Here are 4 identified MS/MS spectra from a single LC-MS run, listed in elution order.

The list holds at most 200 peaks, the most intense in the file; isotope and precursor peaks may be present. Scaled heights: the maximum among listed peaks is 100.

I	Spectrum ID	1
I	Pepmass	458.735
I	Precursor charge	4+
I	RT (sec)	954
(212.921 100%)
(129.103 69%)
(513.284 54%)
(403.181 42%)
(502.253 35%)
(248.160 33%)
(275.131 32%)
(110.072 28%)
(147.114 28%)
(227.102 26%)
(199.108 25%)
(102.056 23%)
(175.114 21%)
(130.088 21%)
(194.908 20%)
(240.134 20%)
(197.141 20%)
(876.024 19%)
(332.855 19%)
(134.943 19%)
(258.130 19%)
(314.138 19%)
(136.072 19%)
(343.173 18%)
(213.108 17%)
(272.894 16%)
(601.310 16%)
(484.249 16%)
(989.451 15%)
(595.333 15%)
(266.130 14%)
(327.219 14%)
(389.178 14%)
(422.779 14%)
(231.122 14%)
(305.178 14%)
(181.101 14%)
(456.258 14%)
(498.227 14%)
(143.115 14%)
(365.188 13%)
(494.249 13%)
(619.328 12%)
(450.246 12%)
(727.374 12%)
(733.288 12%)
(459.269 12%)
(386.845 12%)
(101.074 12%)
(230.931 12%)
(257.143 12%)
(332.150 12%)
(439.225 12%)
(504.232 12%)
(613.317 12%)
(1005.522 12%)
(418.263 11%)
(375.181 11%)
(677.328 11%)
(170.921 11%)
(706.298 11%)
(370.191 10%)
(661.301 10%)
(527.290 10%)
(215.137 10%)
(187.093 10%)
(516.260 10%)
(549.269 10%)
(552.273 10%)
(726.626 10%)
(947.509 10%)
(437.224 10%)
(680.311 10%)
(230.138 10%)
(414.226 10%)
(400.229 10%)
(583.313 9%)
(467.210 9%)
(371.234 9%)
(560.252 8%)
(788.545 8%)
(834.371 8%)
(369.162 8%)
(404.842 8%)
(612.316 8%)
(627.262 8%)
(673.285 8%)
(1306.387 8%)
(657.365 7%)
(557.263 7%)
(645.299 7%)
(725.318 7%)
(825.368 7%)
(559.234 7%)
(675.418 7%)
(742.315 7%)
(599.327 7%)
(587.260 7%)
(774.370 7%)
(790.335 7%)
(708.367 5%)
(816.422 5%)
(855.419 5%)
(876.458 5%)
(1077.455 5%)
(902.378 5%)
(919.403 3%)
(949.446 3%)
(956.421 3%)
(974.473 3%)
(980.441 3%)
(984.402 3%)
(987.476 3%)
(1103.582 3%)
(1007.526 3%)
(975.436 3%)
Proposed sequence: HHGAVVEPEEKEEITK
Match probability: 0.99
Alternatives: nothing close
Modifications: none
Molecular formula: C79H126N22O28
Matched intensity: 24%
Residues the ladder does not order: H1-G3, E7-P8, E10-K11, E12-I14
Assigned peaks:
102.056,Imm-E
110.072,Imm-H
129.103,y1-H2O
130.088,y1-NH3
147.114,y1
248.160,y2
314.138,b3-H2O
332.150,b3
403.181,b4
484.249,b5-H2O
494.249,y8-H2O++
502.253,b5
583.313,b6-H2O
601.310,b6
619.328,y5
876.458,y7
1005.522,y8

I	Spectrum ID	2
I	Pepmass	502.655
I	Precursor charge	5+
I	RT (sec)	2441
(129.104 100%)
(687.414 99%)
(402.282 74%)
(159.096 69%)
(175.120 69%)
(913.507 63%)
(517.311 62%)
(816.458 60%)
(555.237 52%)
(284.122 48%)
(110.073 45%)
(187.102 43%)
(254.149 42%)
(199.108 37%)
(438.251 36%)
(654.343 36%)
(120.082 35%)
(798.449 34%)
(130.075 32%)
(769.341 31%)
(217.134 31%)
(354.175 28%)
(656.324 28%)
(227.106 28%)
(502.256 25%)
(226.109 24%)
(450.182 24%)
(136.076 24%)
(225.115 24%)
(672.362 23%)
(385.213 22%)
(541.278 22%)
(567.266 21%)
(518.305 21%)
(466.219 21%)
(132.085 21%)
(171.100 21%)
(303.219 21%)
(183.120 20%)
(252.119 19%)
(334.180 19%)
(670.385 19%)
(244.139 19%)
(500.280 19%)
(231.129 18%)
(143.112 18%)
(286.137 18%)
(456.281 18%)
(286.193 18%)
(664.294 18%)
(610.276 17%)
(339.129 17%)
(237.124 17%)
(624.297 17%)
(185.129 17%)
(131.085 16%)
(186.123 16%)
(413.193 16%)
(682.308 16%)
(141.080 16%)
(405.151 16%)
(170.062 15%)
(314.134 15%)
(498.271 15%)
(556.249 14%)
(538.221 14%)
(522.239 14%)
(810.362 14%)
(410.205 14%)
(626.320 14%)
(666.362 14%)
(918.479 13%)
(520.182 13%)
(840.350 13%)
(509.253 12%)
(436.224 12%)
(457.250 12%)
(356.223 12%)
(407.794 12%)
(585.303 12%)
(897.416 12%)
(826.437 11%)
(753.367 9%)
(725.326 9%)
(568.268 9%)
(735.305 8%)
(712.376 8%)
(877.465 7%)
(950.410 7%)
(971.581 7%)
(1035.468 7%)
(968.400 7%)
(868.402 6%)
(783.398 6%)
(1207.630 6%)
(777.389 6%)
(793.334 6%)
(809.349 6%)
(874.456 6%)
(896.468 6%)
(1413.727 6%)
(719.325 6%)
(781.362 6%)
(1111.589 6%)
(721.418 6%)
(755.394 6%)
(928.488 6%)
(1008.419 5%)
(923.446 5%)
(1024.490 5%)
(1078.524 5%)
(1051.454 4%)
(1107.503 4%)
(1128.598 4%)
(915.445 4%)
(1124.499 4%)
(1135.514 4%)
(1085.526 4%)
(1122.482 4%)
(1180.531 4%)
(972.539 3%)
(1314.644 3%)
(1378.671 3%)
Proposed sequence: ASESHNVDAGKVWNTPEGIDVKR
Match probability: 0.99
Alternatives: nothing close
Modifications: none
Molecular formula: C107H169N33O37
Matched intensity: 29%
Residues the ladder does not order: A1-E3, H5-V7, A9-G10, V12-W13, N14-T15, G18-I19
Assigned peaks:
110.073,Imm-H
175.120,y1
286.193,y2-NH3
303.219,y2
402.282,y3
456.281,int(IDVK)
457.250,y8++
500.280,y4-NH3
517.311,y4
670.385,y6-NH3
687.414,y6
712.376,y19+++
725.326,b7
798.449,y7-H2O
816.458,y7
826.437,y15-H2O++
840.350,b8
896.468,y8-NH3
913.507,y8
950.410,b10-H2O
968.400,b10
1111.589,y20++
1128.598,y10
1413.727,y12

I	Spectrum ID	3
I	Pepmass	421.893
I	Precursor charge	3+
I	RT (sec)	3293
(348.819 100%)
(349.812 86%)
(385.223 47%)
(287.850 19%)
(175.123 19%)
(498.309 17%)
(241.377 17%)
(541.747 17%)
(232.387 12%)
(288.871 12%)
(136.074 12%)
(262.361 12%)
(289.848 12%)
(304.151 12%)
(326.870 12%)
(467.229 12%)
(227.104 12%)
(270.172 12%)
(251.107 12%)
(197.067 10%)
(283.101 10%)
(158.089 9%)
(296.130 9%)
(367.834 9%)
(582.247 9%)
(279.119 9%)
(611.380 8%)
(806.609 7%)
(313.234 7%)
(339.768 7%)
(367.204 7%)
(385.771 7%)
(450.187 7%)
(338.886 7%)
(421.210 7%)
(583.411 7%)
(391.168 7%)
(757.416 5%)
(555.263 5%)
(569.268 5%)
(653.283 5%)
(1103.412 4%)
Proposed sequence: RIDILADYER
Match probability: 0.99
Alternatives: nothing close
Modifications: none
Molecular formula: C55H90N16O18
Matched intensity: 19%
Residues the ladder does not order: R1-D3, Y8-R10
Assigned peaks:
136.074,Imm-Y
367.204,b3-H2O
385.223,b3
467.229,y3
498.309,b4
582.247,y4
611.380,b5
653.283,y5

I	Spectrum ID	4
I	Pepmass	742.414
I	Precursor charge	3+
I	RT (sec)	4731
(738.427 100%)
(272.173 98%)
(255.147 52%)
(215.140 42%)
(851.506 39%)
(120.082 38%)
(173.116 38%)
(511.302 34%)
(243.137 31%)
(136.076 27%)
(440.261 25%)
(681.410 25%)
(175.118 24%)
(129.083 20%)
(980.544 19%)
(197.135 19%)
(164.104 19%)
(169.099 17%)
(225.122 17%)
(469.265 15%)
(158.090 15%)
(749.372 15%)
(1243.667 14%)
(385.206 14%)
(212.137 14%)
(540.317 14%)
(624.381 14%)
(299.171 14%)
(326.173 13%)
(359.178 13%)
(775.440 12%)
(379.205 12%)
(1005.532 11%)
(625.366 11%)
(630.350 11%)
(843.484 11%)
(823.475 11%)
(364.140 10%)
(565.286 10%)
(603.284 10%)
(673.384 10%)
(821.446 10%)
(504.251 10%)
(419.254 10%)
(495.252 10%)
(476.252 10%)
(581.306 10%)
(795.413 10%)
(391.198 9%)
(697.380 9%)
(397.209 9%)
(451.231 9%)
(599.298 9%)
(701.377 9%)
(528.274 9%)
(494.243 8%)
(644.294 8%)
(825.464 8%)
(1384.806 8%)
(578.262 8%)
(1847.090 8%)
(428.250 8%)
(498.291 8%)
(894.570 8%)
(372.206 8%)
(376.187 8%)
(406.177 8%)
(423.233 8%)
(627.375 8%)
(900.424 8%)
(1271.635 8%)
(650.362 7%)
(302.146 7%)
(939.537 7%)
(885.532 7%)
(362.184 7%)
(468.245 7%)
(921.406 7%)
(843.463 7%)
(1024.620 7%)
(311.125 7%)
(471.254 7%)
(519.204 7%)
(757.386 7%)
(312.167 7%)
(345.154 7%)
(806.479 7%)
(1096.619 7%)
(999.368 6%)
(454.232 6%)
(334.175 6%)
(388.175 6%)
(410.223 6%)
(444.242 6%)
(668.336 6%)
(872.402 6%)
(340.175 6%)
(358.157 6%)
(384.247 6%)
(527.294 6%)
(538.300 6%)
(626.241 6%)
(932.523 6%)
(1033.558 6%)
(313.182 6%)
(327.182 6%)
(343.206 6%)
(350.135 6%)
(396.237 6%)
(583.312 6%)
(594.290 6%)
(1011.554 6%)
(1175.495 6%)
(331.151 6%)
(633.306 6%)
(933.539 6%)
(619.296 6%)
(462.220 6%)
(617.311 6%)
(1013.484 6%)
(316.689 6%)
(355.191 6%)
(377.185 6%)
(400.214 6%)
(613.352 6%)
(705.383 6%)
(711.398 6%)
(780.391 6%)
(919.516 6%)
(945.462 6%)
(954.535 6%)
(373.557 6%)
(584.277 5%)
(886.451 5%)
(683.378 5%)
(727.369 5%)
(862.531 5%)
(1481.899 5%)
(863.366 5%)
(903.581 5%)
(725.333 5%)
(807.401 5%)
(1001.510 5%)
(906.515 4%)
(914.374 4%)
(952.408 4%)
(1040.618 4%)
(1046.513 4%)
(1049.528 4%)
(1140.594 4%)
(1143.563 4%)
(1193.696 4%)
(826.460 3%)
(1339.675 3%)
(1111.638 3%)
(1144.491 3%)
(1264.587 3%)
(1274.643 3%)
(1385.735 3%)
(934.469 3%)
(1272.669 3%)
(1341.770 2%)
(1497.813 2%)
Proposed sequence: EIATANKLLGSFELGGIAPAPR
Match probability: 0.90
Alternatives: nothing close
Modifications: none
Molecular formula: C100H165N27O30
Matched intensity: 39%
Residues the ladder does not order: E1-I2, A3-K7, L8-F12
Assigned peaks:
120.082,Imm-F
158.090,y1-NH3
169.099,int(AP)
175.118,y1
215.140,a2
225.122,b2-H2O
243.137,b2
255.147,y2-NH3
272.173,y2
299.171,int(GGIA)
343.206,y3
397.209,b4-H2O
423.233,y4-NH3
440.261,y4
468.245,b5-H2O
469.265,b9-NH3++
511.302,y5
624.381,y6
681.410,y7
738.427,y8
823.475,b8-H2O
851.506,y9
980.544,y10
1497.813,y15

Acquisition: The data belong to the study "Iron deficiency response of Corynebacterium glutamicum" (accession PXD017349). In terms of species, the sample is from Corynebacterium glutamicum ATCC 13032. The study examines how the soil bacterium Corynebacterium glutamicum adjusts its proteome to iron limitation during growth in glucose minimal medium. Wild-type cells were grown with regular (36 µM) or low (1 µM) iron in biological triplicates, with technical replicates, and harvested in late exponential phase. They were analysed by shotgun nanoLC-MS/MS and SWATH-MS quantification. Conditions of this sample: strain: ATCC 13032; genotype: wild type; material: cells; medium: glucose minimal medium; time: late exponential phase; treatment: regular iron; dose: 36 µM iron. Digestion of the proteins employed trypsin. The instrument in this experiment was TripleTOF 6600.